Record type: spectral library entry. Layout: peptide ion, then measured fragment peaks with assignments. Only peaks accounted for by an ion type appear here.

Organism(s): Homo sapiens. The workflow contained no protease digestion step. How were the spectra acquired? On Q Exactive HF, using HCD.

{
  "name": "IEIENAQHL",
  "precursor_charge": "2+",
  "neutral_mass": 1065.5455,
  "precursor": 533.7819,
  "peaks": [[84.046,60,"imm. E-18"],[86.098,1000,"imm. L/I"],[101.072,34,"imm. Q"],[102.056,78,"imm. E"],[110.073,123,"imm. H"],[132.103,57,"y1"],[215.141,405,"a2"],[243.136,380,"b2"],[251.153,20,"y2-18"],[269.163,205,"y2"],[356.221,17,"b3"],[357.180,22,"internal IEN"],[379.212,22,"y3-18"],[380.195,43,"y3-17"],[397.224,23,"y3"],[468.260,34,"y4"],[565.278,20,"y5-17"],[582.304,88,"y5"],[693.335,65,"y6-18"],[711.348,96,"y6"],[824.433,116,"y7"],[953.477,33,"y8"]]
}
Posterior probability: 90%

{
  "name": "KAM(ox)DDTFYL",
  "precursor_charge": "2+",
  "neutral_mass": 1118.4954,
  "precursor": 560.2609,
  "peaks": [[84.082,79,"imm. K-17"],[86.098,308,"imm. L/I"],[120.082,246,"imm. F"],[132.103,267,"y1"],[136.077,1000,"imm. Y"],[217.084,14,"internal DT"],[295.168,133,"y2"],[347.179,15,"b3"],[462.206,15,"b4"],[479.148,13,"internal M(ox)DDT"],[577.233,28,"b5"],[660.269,47,"b6-18"],[678.280,55,"b6"],[761.353,65,"b7-64"],[797.358,27,"a7"],[807.339,48,"b7-18"],[825.351,152,"b7"],[924.417,19,"b8-64"],[988.414,15,"b8"]]
}
Posterior probability: 99%

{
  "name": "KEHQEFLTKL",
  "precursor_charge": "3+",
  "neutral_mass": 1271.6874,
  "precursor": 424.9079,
  "peaks": [[101.072,370,"imm. Q"],[102.056,280,"imm. E"],[110.073,565,"imm. H"],[120.082,1000,"imm. F"],[132.103,769,"y1"],[198.107,192,"b3^2+"],[230.152,706,"a2"],[240.137,132,"b2-18"],[253.623,248,"b4-17^2+"],[258.148,98,"b2"],[260.199,535,"y2"],[302.199,153,"y5-18^2+"],[318.145,329,"b5-17^2+"],[326.659,201,"b5^2+"],[343.237,96,"y3-18"],[361.247,371,"y3"],[377.195,136,"b3-18"],[378.180,233,"b3-17"],[391.680,181,"b6-17^2+"],[395.171,121,"internal EHQ"],[395.207,323,"b3"],[400.194,218,"b6^2+"],[419.232,219,"precursor-17^3+"],[474.333,253,"y4"],[506.241,139,"b4-17"],[621.403,148,"y5"],[635.283,186,"b5-17"],[652.309,134,"b5"],[782.352,116,"b6-17"],[799.382,102,"b6"]]
}
Posterior probability: 99%

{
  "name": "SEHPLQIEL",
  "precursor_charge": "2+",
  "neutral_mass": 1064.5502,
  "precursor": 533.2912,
  "peaks": [[84.046,147,"imm. E-18"],[86.098,1000,"imm. L/I"],[101.072,74,"imm. Q"],[102.056,270,"imm. E"],[110.073,108,"imm. H"],[132.103,359,"y1"],[183.151,26,"internal PL-28"],[211.146,25,"internal PL"],[217.084,26,"b2"],[243.136,352,"y2-18"],[261.147,22,"y2"],[336.132,49,"b3-18"],[339.205,87,"internal PLQ"],[346.675,63,"b6^2+"],[354.144,159,"b3"],[452.291,29,"internal PLQI"],[564.282,75,"b5"],[664.348,35,"a6"],[692.342,271,"b6"],[777.431,39,"a7"],[805.425,99,"b7"],[934.467,38,"b8"]]
}
Posterior probability: 90%